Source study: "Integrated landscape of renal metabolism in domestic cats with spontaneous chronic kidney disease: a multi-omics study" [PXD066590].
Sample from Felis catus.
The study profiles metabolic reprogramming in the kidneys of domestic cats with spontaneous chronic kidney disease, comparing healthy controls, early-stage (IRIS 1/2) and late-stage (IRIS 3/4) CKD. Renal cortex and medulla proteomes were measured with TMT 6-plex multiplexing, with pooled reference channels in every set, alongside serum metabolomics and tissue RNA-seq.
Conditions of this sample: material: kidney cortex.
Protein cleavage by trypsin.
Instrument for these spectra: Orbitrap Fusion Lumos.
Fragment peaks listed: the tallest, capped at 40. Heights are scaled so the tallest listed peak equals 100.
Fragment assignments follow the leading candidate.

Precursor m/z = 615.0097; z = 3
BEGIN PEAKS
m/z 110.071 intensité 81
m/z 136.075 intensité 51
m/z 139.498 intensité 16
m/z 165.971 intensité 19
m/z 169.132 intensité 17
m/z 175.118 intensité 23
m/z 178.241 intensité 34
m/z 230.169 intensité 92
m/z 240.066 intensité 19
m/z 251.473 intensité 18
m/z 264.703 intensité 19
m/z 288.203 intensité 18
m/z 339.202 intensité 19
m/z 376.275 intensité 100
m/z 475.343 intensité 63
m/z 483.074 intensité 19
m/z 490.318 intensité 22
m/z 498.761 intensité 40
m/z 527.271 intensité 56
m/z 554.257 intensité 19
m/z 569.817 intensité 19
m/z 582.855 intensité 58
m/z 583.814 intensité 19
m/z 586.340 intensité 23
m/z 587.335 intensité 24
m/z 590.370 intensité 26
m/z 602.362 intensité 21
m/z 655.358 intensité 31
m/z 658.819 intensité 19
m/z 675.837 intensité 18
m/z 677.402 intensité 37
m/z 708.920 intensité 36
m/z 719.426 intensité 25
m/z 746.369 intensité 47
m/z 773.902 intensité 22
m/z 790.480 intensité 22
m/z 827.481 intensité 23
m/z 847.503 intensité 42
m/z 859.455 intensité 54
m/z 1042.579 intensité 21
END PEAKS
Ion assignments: y1 at 376.275, intact tag at 230.169, immonium H at 110.071, y2 at 475.343, b8++ at 527.271, b6 at 859.455, b5 at 746.369, y6 at 847.503, b7++ at 498.761, y4 at 677.402, y3 at 590.370, b4 at 586.340, y5 at 790.480, y4++ at 339.202, b9++ at 583.814, b11-H2O++ at 675.837
Assignment: [TMT6plex]-DLAGC[Carbamidomethyl]IHGLSN[Deamidated]VK[TMT6plex] [99%]
Mass error: -0.1 ppm
Matched intensity: 55%
Backbone bonds with an ion: 9 of 12
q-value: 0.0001
Protein: Isocitrate dehydrogenase [NADP] (IDH2, A0ABI7YM89)
Protein positions: 414-426
Measured neutral mass: 1842.007 Da